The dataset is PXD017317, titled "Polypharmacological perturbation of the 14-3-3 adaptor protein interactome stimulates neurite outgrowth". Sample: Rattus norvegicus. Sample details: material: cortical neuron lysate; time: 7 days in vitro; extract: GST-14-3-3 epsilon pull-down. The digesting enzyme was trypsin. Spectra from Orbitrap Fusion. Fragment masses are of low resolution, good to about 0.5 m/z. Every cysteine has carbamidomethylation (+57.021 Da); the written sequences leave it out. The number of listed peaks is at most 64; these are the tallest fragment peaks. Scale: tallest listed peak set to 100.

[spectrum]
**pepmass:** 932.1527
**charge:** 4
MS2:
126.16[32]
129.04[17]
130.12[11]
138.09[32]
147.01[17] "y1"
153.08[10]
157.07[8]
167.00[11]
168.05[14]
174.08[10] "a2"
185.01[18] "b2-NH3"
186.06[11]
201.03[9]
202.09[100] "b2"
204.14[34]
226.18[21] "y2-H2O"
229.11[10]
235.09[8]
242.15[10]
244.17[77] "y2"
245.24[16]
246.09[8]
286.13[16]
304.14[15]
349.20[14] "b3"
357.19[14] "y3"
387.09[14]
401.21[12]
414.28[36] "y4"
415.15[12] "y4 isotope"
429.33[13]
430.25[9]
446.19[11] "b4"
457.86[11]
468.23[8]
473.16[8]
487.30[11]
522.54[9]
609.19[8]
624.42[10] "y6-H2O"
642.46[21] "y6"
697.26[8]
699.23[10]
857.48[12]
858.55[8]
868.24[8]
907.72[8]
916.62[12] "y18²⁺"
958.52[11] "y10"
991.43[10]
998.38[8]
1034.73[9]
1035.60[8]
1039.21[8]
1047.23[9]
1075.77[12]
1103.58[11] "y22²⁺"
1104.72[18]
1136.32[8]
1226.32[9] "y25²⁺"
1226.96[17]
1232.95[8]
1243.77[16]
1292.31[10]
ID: SNFPMGPGSDGPMGGMGGMEPHHMNGSLGSGDIDGLPK, 0.90
Modifications: none; Molecular formula: C154H237N45O53S5; Error: -0.5 ppm; Intensity explained: 41%; Bond coverage: 12 of 37